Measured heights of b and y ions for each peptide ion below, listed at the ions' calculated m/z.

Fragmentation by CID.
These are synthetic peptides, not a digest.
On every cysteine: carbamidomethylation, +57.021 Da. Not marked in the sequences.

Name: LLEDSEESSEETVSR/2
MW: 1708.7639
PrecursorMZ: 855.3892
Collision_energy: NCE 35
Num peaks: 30
262.151 148 y(2)
356.218 55 b(3)
361.219 55 y(3)
404.196 37 y(7)(2+)
462.267 240 y(4)
471.245 74 b(4)
512.233 37 y(9)(2+)
558.277 130 b(5)
591.310 407 y(5)
620.270 74 y(11)(2+)
677.784 74 y(12)(2+)
687.320 148 b(6)
720.352 240 y(6)
742.305 240 y(13)(2+)
798.847 259 y(14)(2+)
807.384 721 y(7)
816.362 999 b(7)
894.416 518 y(8)
903.394 130 b(8)
990.426 92 b(9)
1023.459 389 y(9)
1119.469 647 b(10)
1152.501 259 y(10)
1239.534 148 y(11)
1248.511 130 b(11)
1349.559 37 b(12)
1354.560 148 y(12)
1448.627 148 b(13)
1483.603 74 y(13)
1535.660 37 b(14)

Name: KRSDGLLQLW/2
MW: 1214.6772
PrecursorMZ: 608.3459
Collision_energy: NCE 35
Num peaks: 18
205.097 90 y(1)
285.203 20 b(2)
318.181 230 y(2)
372.235 70 b(3)
385.730 70 b(7)(2+)
446.240 40 y(3)
449.759 260 b(8)(2+)
487.262 230 b(4)
506.301 999 b(9)(2+)
544.284 20 b(5)
559.324 30 y(4)
657.368 190 b(6)
729.429 60 y(6)
770.452 509 b(7)
898.510 609 b(8)
931.488 10 y(8)
1011.595 170 b(9)
1087.589 40 y(9)

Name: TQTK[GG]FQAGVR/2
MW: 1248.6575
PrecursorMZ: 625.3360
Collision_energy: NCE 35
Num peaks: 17
230.114 240 b(2)
274.187 40 y(2)
331.161 360 b(3)
402.246 430 y(4)
460.235 40 b(7)(2+)
510.783 999 y(8)(2+)
530.305 420 y(5)
538.280 30 b(9)(2+)
573.299 210 b(4)
574.812 60 y(9)(2+)
677.373 919 y(6)
720.367 140 b(5)
848.426 160 b(6)
919.463 559 b(7)
976.485 40 b(8)
1020.559 899 y(8)
1075.553 200 b(9)

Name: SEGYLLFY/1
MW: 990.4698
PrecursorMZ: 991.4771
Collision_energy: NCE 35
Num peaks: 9
329.150 21 y(2)
437.167 21 b(4)
442.234 21 y(3)
550.251 159 b(5)
555.318 64 y(4)
663.335 542 b(6)
718.381 21 y(5)
775.403 85 y(6)
810.403 999 b(7)

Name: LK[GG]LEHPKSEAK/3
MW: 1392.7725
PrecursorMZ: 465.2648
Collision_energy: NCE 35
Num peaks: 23
147.113 30 y(1)
217.616 20 y(4)(2+)
218.150 170 y(2)
235.160 30 b(3)(2+)
281.663 10 y(5)(2+)
299.682 20 b(4)(2+)
330.190 569 y(6)(2+)
356.229 120 b(2)
368.211 110 b(5)(2+)
398.719 270 y(7)(2+)
416.737 20 b(6)(2+)
434.225 110 y(4)
469.313 10 b(3)
480.785 50 b(7)(2+)
519.783 999 y(9)(2+)
562.320 60 y(5)
588.822 310 b(9)(2+)
598.356 90 b(4)
624.341 450 b(10)(2+)
640.852 420 y(10)(2+)
659.372 200 y(6)
735.415 270 b(5)
796.431 20 y(7)

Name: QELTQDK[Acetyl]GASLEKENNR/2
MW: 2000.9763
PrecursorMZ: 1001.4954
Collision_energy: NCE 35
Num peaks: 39
371.193 40 b(3)
403.205 210 y(3)
471.730 10 b(8)(2+)
472.240 50 b(4)
495.254 10 y(8)(2+)
532.247 210 y(4)
600.299 20 b(5)
644.336 749 y(11)(2+)
660.342 470 y(5)
671.828 20 b(12)(2+)
701.850 120 y(12)(2+)
715.326 240 b(6)
735.875 20 b(13)(2+)
765.879 40 y(13)(2+)
789.385 320 y(6)
800.397 20 b(14)(2+)
816.403 280 y(14)(2+)
872.945 679 y(15)(2+)
885.431 90 b(7)
902.469 170 y(7)
914.440 30 b(16)(2+)
937.466 190 y(16)(2+)
942.453 40 b(8)
989.501 360 y(8)
1013.490 50 b(9)
1060.538 130 y(9)
1100.522 90 b(10)
1117.560 500 y(10)
1213.606 30 b(11)
1287.665 999 y(11)
1342.649 60 b(12)
1402.692 190 y(12)
1470.743 50 b(13)
1530.751 70 y(13)
1599.786 50 b(14)
1631.798 50 y(14)
1713.829 30 b(15)
1744.882 10 y(15)
1827.872 10 b(16)

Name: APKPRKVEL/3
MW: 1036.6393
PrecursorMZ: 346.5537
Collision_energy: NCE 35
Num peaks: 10
132.102 50 y(1)
169.097 30 b(2)
297.192 40 b(3)
322.708 809 y(5)(2+)
371.235 50 y(6)(2+)
389.258 20 b(7)(2+)
435.282 210 y(7)(2+)
453.780 260 b(8)(2+)
483.808 999 y(8)(2+)
741.462 30 y(6)

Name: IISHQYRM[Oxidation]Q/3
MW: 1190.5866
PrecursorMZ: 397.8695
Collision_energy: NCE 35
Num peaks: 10
225.610 20 y(3)(2+)
227.175 60 b(2)
371.171 20 y(5)(2+)
439.701 20 y(6)(2+)
451.266 50 b(4)
483.217 999 y(7)(2+)
523.266 20 b(8)(2+)
539.759 230 y(8)(2+)
613.276 10 y(4)
741.335 20 y(5)

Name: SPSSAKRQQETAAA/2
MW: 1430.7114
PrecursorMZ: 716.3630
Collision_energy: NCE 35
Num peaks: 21
359.156 17 b(4)
430.193 68 b(5)
485.757 34 b(9)(2+)
501.770 51 y(9)(2+)
537.289 34 y(10)(2+)
550.278 169 b(10)(2+)
558.288 85 b(6)
580.805 85 y(11)(2+)
600.802 220 b(11)(2+)
624.321 169 y(12)(2+)
636.321 694 b(12)(2+)
671.839 999 b(13)(2+)
672.847 542 y(13)(2+)
842.448 102 b(8)
874.438 119 y(8)
970.506 68 b(9)
1002.533 152 y(9)
1073.570 51 y(10)
1099.549 68 b(10)
1160.602 51 y(11)
1247.634 34 y(12)

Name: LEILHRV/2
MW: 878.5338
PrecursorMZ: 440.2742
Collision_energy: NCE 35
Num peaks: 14
243.134 889 b(2)
262.669 30 y(4)(2+)
274.187 180 y(2)
319.211 699 y(5)(2+)
356.218 340 b(3)
381.735 609 b(6)(2+)
383.732 270 y(6)(2+)
411.246 719 y(3)
469.302 60 b(4)
524.330 779 y(4)
606.361 90 b(5)
637.414 999 y(5)
762.462 30 b(6)
766.457 50 y(6)

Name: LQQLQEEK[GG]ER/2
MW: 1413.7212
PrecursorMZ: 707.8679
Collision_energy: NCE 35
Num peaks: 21
242.150 310 b(2)
304.162 210 y(2)
370.208 500 b(3)
466.725 80 y(6)(2+)
483.293 280 b(4)
523.267 20 y(7)(2+)
546.299 490 y(3)
556.291 20 b(8)(2+)
587.297 360 y(8)(2+)
611.351 240 b(5)
620.812 20 b(9)(2+)
651.326 709 y(9)(2+)
675.342 609 y(4)
740.394 120 b(6)
804.385 929 y(5)
869.436 120 b(7)
932.443 999 y(6)
1045.527 689 y(7)
1111.574 160 b(8)
1173.586 809 y(8)
1240.617 180 b(9)

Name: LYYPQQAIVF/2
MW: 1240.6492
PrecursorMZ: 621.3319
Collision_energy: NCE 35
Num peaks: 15
265.155 431 y(2)
277.155 126 b(2)
378.239 32 y(3)
440.218 231 b(3)
449.276 63 y(4)
537.271 21 b(4)
577.334 95 y(5)
665.329 63 b(5)
705.393 11 y(6)
793.388 137 b(6)
802.446 389 y(7)
864.425 95 b(7)
965.509 42 y(8)
977.509 999 b(8)
1076.578 379 b(9)

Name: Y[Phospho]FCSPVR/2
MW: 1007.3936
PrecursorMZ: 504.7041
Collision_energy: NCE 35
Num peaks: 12
175.119 50 y(1)
274.187 20 y(2)
309.655 20 y(5)(2+)
371.240 390 y(3)
383.189 20 y(6)(2+)
391.105 420 b(2)
458.272 999 y(4)
551.136 749 b(3)
618.303 849 y(5)
638.168 150 b(4)
765.371 20 y(6)
834.289 100 b(6)